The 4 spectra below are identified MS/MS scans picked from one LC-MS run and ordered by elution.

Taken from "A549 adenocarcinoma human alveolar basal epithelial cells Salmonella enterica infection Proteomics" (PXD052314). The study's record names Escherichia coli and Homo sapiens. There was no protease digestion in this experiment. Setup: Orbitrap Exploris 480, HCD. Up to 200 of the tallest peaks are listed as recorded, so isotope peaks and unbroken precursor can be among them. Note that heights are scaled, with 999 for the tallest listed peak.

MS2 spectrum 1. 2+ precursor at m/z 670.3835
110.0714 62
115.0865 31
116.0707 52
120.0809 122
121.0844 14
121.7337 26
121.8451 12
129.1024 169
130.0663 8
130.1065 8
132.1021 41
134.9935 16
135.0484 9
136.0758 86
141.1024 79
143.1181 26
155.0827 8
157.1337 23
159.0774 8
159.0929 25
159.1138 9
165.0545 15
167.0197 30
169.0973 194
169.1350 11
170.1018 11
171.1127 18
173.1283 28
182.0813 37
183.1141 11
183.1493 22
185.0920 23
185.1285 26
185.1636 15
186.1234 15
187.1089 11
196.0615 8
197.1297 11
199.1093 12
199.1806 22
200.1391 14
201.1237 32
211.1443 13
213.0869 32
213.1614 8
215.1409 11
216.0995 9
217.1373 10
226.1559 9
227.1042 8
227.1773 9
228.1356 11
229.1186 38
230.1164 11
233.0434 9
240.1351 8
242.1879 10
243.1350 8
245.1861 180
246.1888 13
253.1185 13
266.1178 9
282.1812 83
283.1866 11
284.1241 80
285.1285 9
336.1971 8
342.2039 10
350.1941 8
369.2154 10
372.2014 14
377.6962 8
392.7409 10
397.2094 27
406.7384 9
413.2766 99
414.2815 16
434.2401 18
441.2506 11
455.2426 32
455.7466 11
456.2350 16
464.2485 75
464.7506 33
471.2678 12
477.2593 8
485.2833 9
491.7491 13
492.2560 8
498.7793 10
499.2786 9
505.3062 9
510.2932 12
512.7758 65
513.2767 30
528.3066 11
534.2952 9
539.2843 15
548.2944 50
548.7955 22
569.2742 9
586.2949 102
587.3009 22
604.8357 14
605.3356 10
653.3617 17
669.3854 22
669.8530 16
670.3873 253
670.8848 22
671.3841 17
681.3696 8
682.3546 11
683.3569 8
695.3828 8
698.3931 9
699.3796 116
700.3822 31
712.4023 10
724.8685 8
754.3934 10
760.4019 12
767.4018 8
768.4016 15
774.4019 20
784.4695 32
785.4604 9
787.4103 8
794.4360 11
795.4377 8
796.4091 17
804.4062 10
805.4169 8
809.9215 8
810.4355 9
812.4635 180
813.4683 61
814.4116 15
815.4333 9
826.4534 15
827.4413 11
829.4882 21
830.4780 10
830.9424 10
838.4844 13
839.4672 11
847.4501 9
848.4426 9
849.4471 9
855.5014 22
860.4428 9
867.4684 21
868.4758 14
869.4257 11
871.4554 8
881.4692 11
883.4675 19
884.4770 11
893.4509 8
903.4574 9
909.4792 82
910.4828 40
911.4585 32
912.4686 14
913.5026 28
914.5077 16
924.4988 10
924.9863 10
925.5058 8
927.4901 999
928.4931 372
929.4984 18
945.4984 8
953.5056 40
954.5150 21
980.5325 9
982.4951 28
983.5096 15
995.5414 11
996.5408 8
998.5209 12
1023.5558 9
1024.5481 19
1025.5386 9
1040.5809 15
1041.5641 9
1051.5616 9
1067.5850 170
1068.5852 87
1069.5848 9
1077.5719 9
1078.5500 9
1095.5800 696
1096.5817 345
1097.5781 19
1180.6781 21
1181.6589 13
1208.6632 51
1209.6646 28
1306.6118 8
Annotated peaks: 132.1021 = y1 +L; 245.1861 = y2 +L; 413.2766 = y4 +PA; 528.3066 = y5 +D; 216.0995 = b2 +TN; 372.2014 = b3 +R; 471.2678 = b4 +V; 586.2949 = b5 +D; 699.3796 = b6 +I; 350.1941 = b6(2+); 812.4635 = b7 +L; 406.7384 = b7(2+); 927.4901 = b8 +D; 464.2485 = b8(2+); 1024.5481 = b9 +P; 512.7758 = b9(2+); 1095.5800 = b10 +A; 548.2944 = b10(2+); 1208.6632 = b11 +L; 604.8357 = b11(2+); 227.1773 = y2-H2O; 510.2932 = y5-H2O; 569.2742 = b5-NH3; 681.3696 = b6-H2O; 682.3546 = b6-NH3; 909.4792 = b8-H2O; 455.2426 = b8-H2O(2+); 1077.5719 = b10-H2O; 1078.5500 = b10-NH3; 539.2843 = b10-H2O(2+); 671.3841 = a6; 784.4695 = a7; 1067.5850 = a10; 670.3873 = prec(2+); 141.1024 = int(PA-CO); 157.1337 = int(AL-CO); 169.0973 = int(PA); 185.0920 = int(DP-CO); 185.1285 = int(AL); 201.1237 = int(DI-CO); 213.0869 = int(DP); 229.1186 = int(DI); 282.1812 = int(PAL); 284.1241 = int(DPA); 342.2039 = int(DIL); 397.2094 = int(LDPA); 170.1018 = int(PA) 13C; 246.1888 = y2 13C; 283.1866 = int(PAL) 13C; 285.1285 = int(DPA) 13C; 414.2815 = y4 13C; 455.7466 = b8-H2O(2+) 13C; 464.7506 = b8(2+) 13C; 513.2767 = b9(2+) 13C; 548.7955 = b10(2+) 13C; 587.3009 = b5 13C; 605.3356 = b11(2+) 13C; 670.8848 = prec(2+) 13C; 683.3569 = b6-NH3 13C; 700.3822 = b6 13C; 813.4683 = b7 13C; 910.4828 = b8-H2O 13C; 928.4931 = b8 13C; 929.4984 = b8 13C2; 1068.5852 = a10 13C; 1069.5848 = a10 13C2; 1096.5817 = b10 13C; 1097.5781 = b10 13C2; 1209.6646 = b11 13C
Candidate sequences:
#1 TNRVDILDPALL: confident, 98%
Precursor error: +1.3 ppm

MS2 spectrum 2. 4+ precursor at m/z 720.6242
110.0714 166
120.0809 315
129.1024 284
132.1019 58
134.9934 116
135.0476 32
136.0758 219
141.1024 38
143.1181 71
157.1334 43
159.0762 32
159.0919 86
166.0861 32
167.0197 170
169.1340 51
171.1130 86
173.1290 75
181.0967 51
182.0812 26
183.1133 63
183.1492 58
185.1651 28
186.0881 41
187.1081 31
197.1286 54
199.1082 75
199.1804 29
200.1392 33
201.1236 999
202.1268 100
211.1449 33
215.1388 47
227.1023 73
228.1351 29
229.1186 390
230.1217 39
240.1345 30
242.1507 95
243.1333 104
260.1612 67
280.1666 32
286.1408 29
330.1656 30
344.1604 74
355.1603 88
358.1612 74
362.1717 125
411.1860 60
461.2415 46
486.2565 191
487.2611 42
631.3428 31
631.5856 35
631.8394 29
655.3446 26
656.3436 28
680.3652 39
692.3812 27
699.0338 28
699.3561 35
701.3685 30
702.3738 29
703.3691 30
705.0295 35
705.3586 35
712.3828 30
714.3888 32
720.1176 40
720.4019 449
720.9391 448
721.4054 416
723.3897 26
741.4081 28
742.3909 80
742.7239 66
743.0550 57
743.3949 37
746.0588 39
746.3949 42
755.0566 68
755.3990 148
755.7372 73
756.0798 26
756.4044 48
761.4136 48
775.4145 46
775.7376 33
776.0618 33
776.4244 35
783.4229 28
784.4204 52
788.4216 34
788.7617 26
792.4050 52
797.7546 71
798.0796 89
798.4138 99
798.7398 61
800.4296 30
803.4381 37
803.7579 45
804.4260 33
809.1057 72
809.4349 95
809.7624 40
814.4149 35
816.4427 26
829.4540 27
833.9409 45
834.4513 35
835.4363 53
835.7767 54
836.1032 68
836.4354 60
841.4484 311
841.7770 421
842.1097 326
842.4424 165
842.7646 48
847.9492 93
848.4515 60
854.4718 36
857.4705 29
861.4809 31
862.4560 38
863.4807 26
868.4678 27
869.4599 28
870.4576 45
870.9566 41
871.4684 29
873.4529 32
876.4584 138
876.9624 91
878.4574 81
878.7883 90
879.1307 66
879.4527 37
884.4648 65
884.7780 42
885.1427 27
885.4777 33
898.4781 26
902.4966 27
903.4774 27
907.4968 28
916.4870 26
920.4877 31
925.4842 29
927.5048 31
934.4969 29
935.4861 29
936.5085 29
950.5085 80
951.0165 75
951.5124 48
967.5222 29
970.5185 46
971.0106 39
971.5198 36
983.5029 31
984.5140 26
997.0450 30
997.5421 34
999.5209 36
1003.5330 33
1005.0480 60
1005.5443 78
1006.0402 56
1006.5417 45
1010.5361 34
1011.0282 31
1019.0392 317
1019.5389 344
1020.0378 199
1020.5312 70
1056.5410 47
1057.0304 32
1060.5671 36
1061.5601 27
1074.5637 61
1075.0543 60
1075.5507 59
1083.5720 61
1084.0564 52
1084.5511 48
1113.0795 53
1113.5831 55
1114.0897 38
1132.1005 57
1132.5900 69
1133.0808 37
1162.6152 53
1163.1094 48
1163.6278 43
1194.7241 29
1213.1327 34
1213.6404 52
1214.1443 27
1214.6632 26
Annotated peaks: 132.1019 = y1 +L; 260.1612 = y2 +Q; 486.2565 = y4 +PE; 714.3888 = y11(2+); 934.4969 = y15(2+); 1056.5410 = y17(2+) +DE; 1113.0795 = y18(2+) +I; 742.3909 = y18(3+); 1162.6152 = y19(2+) +V; 775.4145 = y19(3+); 1213.1327 = y20(2+) +T; 809.1057 = y20(3+); 841.4484 = y21(3+) +P; 884.4648 = y22(3+) +E; 229.1186 = b2 +DL; 358.1612 = b3 +E; 242.1507 = y2-H2O; 243.1333 = y2-NH3; 869.4599 = y14-NH3(2+); 925.4842 = y15-H2O(2+); 201.1236 = a2; 330.1656 = a3; 171.1130 = int(PT-CO); 181.0967 = int(PT-H2O); 199.1082 = int(PT); 227.1023 = int(EP); 355.1603 = int(PEQ); 110.0714 = immonium H; 120.0809 = immonium F; 136.0758 = immonium Y; 202.1268 = a2 13C; 230.1217 = b2 13C; 487.2611 = y4 13C; 742.7239 = y18(3+) 13C; 743.0550 = y18(3+) 13C2; 743.3949 = y18(3+) 13C3; 809.4349 = y20(3+) 13C; 809.7624 = y20(3+) 13C2; 841.7770 = y21(3+) 13C; 842.1097 = y21(3+) 13C2; 842.4424 = y21(3+) 13C3; 1113.5831 = y18(2+) 13C; 1114.0897 = y18(2+) 13C2; 1163.1094 = y19(2+) 13C; 1213.6404 = y20(2+) 13C; 1214.1443 = y20(2+) 13C2
Candidate sequences:
#1 DLEPTVIDEIRNGPYRQLFHPEQL: probable, 90%
Precursor error: +2.2 ppm

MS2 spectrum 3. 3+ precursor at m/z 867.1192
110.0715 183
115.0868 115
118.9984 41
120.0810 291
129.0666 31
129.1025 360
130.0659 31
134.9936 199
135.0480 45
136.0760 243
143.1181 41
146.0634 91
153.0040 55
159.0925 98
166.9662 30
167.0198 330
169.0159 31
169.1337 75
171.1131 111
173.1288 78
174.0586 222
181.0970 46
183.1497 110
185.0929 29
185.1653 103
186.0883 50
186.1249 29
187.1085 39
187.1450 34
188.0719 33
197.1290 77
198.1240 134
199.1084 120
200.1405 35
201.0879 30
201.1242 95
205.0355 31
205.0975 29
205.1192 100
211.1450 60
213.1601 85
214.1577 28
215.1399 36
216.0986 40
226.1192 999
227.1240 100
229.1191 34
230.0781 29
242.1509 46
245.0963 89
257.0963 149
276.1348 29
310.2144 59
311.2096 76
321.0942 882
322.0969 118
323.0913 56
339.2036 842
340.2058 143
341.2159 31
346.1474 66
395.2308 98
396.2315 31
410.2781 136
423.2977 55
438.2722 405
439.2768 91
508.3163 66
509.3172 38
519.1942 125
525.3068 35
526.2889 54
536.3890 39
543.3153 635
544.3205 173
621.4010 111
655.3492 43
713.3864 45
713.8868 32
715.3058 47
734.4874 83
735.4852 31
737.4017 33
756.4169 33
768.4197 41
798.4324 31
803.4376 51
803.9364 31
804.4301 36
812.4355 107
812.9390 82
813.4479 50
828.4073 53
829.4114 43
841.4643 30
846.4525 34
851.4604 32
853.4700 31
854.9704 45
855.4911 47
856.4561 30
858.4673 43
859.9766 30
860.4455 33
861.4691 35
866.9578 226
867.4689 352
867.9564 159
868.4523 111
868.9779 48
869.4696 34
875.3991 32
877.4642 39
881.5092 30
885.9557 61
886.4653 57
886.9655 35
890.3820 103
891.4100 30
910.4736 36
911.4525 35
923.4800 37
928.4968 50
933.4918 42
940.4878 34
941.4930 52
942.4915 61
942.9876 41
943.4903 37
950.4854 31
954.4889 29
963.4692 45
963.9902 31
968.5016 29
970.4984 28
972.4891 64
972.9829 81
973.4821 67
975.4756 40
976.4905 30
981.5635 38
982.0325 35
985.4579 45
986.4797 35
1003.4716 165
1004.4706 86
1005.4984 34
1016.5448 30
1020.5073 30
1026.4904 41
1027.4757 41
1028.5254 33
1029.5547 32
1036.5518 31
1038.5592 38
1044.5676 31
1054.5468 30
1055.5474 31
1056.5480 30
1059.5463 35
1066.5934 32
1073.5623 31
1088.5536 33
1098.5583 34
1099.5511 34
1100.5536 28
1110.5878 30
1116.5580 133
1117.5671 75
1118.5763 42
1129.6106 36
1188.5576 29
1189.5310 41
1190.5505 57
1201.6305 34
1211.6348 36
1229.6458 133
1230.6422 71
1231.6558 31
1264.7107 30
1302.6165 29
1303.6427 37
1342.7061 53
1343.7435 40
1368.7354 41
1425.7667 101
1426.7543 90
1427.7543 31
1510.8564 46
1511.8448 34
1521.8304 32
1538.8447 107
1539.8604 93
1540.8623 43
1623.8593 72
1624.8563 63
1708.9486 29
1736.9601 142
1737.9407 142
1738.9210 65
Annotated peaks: 205.1192 = y2 +VS; 543.3153 = y5 +PQL; 841.4643 = y8 +QGI; 928.4968 = y9 +S; 174.0586 = b1 +(+42.01)-M; 321.0942 = b2 +M(+15.99); 519.1942 = b4 +PT; 715.3058 = b6 +PV; 828.4073 = b7 +I; 941.4930 = b8 +L; 1368.7354 = b12; 972.4891 = b18(2+); 187.1085 = y2-H2O; 525.3068 = y5-H2O; 526.2889 = y5-NH3; 877.4642 = y17-H2O(2+); 257.0963 = b2-CH4SO; 923.4800 = b8-H2O; 1036.5518 = b9-H2O; 963.4692 = b18-H2O(2+); 1020.5073 = b19-NH3(2+); 146.0634 = a1; 310.2144 = int(PVI); 339.2036 = int(IPQ); 395.2308 = int(PTPV); 423.2977 = int(PVIL); 438.2722 = int(PQLV); 508.3163 = int(PTPVI); 621.4010 = int(PTPVIL); 322.0969 = b2 13C; 340.2058 = int(IPQ) 13C; 396.2315 = int(PTPV) 13C; 439.2768 = int(PQLV) 13C; 509.3172 = int(PTPVI) 13C; 544.3205 = y5 13C; 829.4114 = b7 13C; 942.4915 = b8 13C; 943.4903 = b8 13C2; 972.9829 = b18(2+) 13C; 973.4821 = b18(2+) 13C2
Candidate sequences:
#1 (+42.01)-MM(+15.99)PTPVILLKEGTDSSQGIPQLVS: probable, 85%
Precursor error: +2.8 ppm

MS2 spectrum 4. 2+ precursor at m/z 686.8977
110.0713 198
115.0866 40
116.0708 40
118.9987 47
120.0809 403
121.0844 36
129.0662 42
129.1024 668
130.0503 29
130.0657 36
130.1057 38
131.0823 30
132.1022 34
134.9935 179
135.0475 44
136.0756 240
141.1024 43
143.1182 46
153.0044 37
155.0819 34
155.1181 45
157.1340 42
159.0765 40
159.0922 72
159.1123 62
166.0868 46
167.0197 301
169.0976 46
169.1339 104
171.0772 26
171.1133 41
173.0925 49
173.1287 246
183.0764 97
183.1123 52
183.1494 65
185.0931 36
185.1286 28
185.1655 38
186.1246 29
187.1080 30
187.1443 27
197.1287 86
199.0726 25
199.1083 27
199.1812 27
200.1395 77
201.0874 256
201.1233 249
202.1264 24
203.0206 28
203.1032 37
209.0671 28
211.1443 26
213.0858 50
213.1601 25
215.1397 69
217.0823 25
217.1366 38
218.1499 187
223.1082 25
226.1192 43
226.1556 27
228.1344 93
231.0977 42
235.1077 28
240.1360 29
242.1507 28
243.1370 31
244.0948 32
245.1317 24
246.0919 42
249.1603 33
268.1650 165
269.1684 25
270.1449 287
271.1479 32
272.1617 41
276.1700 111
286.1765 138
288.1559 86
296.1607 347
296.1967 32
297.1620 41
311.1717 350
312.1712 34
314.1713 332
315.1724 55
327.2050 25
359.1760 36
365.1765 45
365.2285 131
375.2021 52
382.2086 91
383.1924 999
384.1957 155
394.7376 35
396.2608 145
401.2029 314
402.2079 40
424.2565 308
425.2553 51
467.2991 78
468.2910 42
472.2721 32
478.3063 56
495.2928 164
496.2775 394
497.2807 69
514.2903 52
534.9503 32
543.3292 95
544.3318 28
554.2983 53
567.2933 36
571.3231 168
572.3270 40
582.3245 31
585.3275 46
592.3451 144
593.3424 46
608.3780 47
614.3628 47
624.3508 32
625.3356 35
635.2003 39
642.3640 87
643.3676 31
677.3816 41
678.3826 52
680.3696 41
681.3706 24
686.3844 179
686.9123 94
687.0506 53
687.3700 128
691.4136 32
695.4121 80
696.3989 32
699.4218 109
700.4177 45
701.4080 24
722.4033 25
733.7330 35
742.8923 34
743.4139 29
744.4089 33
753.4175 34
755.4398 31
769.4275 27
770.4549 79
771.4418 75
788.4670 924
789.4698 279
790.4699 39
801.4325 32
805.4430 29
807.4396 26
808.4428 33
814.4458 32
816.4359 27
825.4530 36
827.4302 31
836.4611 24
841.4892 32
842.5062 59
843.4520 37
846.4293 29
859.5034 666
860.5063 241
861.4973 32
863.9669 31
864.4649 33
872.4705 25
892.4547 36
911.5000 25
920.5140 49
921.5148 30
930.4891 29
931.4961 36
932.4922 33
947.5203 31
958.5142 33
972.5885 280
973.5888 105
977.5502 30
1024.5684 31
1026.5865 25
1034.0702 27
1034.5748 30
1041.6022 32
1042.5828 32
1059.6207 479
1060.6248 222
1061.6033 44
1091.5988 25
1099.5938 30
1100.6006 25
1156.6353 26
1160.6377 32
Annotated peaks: 218.1499 = y2 +KA; 478.3063 = y4 +IF; 592.3451 = y5 +N; 691.4136 = y6 +V; 788.4670 = y7 +P; 394.7376 = y7(2+); 859.5034 = y8 +A; 972.5885 = y9 +L; 1059.6207 = y10 +S; 201.0874 = b2 +(+42.01)-AS; 314.1713 = b3 +L; 401.2029 = b4 +S; 514.2903 = b5 +L; 585.3275 = b6 +A; 200.1395 = y2-H2O; 201.1233 = y2-NH3; 771.4418 = y7-NH3; 1041.6022 = y10-H2O; 183.0764 = b2-H2O; 296.1607 = b3-H2O; 383.1924 = b4-H2O; 496.2775 = b5-H2O; 173.0925 = a2; 286.1765 = a3; 678.3826 = prec-NH3(2+); 141.1024 = int(AP-CO); 157.1340 = int(LA-CO); 169.0976 = int(AP); 169.1339 = int(PV-CO); 185.1286 = int(LA); 197.1287 = int(PV); 228.1344 = int(NI); 268.1650 = int(APV); 270.1449 = int(SLS-H2O); 272.1617 = int(SLA); 276.1700 = int(FK); 288.1559 = int(SLS); 311.1717 = int(PVN); 327.2050 = int(VNI); 375.2021 = int(NIF); 382.2086 = int(APVN); 424.2565 = int(PVNI); 571.3231 = int(PVNIF); 699.4218 = int(PVNIFK); 120.0809 = immonium F; 121.0844 = immonium F 13C; 202.1264 = y2-NH3 13C; 269.1684 = int(APV) 13C; 271.1479 = int(SLS-H2O) 13C; 297.1620 = b3-H2O 13C; 315.1724 = b3 13C; 384.1957 = b4-H2O 13C; 402.2079 = b4 13C; 497.2807 = b5-H2O 13C; 572.3270 = int(PVNIF) 13C; 789.4698 = y7 13C; 790.4699 = y7 13C2; 860.5063 = y8 13C; 973.5888 = y9 13C; 1060.6248 = y10 13C
Candidate sequences:
#1 (+42.01)-ASLSLAPVNIFKA: confident, 99%
Precursor error: +3.4 ppm